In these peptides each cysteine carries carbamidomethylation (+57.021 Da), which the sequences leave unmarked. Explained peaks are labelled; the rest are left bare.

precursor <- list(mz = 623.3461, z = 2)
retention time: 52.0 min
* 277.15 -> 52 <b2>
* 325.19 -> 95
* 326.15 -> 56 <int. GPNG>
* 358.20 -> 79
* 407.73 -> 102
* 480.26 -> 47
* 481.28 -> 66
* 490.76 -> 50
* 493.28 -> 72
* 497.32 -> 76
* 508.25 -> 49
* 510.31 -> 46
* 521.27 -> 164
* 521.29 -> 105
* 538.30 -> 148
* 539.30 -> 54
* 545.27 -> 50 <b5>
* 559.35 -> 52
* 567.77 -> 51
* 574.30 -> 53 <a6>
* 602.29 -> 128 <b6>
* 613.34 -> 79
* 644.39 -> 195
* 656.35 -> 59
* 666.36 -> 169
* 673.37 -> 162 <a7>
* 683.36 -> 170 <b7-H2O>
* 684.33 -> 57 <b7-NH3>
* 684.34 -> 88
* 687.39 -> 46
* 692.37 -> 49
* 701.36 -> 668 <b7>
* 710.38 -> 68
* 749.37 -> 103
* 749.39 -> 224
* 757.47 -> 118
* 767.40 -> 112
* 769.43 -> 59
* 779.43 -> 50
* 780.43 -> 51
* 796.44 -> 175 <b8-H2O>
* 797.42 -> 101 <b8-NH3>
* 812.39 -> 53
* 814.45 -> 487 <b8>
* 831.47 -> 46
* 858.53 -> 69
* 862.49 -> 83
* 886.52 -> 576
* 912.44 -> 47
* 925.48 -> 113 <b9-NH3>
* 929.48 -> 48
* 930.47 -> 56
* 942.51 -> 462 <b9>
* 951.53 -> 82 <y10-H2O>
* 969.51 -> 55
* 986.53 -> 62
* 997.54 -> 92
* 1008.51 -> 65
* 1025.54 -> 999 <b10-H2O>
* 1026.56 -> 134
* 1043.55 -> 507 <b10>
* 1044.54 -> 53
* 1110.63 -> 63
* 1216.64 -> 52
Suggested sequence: YLGPNGVLQTLA [low]; else YIGPNGVLQTLA [low]
The I/L forms fit the peaks equally well.

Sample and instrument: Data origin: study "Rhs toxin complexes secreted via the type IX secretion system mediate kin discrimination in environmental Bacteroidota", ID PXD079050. Sample: Chryseobacterium nematophagum. Protease for the digest: trypsin. What were the spectra measured on? timsTOF HT.